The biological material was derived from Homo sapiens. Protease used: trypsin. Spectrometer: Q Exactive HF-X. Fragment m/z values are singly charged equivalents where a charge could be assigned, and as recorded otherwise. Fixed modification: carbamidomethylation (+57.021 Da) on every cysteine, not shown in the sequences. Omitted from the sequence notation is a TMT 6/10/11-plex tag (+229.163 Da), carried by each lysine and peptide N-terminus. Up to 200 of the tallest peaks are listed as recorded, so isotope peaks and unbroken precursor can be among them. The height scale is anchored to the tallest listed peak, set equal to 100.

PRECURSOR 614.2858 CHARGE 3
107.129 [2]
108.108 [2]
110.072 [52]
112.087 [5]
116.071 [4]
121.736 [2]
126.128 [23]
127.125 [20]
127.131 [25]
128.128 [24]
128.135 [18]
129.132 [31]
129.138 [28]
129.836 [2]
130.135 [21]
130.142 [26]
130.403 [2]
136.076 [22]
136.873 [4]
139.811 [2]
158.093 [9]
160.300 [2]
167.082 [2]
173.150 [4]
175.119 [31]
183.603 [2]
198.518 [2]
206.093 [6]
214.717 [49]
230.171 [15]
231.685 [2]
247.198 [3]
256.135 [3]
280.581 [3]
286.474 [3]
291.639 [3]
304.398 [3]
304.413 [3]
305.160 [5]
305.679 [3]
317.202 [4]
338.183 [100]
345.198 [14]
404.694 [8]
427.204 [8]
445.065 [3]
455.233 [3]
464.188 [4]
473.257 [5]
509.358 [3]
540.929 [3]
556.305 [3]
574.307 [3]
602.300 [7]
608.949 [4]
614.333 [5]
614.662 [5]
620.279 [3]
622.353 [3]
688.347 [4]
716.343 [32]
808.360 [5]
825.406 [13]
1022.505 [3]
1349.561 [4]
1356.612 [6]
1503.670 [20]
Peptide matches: {"DQENHYTDRDYR": "firm"}
Molecular formula: C74[13C]4H114N23[15N]O28
Calculated mass: 1839.8339 Da
Precursor mass error: +0.9 ppm
Assignments:
m/z 110.072: imm H
m/z 112.087: imm R-NH3
m/z 126.128: tag reporter
m/z 127.125: tag reporter
m/z 127.131: tag reporter
m/z 128.128: tag reporter
m/z 128.135: tag reporter
m/z 129.132: tag reporter
m/z 129.138: tag reporter
m/z 130.135: tag reporter
m/z 130.142: tag reporter
m/z 136.076: imm Y
m/z 158.093: y1-NH3
m/z 175.119: y1
m/z 230.171: intact tag
m/z 305.160: y4++
m/z 317.202: a1
m/z 338.183: y2
m/z 345.198: b1
m/z 427.204: b5++
m/z 473.257: b2
m/z 574.307: a3
m/z 602.300: b3
m/z 620.279: y9++
m/z 688.347: a4
m/z 716.343: b4
m/z 808.360: y6-NH3
m/z 1503.670: b10